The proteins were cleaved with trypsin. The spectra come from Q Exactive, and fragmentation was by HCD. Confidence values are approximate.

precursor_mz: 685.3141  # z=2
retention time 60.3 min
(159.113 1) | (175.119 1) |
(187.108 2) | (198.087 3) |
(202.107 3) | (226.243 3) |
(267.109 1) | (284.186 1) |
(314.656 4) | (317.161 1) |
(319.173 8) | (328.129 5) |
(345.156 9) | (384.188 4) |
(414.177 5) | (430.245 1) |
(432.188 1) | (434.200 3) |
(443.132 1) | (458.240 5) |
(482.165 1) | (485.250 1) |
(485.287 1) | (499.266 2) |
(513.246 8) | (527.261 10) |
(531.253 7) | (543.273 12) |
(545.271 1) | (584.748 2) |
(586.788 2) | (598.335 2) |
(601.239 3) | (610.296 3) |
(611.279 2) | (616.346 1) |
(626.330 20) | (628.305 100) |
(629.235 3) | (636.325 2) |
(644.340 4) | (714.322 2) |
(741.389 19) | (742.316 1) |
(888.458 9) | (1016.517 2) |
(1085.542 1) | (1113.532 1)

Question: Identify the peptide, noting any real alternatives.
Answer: VSS(ph)QFLPPDGSR
Confidence: very strong, 99%
Runners-up: none

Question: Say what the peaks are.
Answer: 159.113 a2, 175.119 y1, 187.108 b2, 314.656 y6++, 319.173 y3, 384.188 b4-H3PO4, 434.200 y4, 443.132 internal-S(ph)QF, 482.165 b4, 513.246 y5-H2O, 531.253 y5, 543.273 y10-H3PO4++, 586.788 y11-H3PO4++, 601.239 a5, 610.296 y6-H2O, 611.279 y6-NH3, 628.305 y6, 629.235 b5, 636.325 parent-H3PO4++, 644.340 b6-H3PO4, 714.322 a6, 741.389 y7, 742.316 b6, 888.458 y8, 1016.517 y9, 1085.542 y10-H3PO4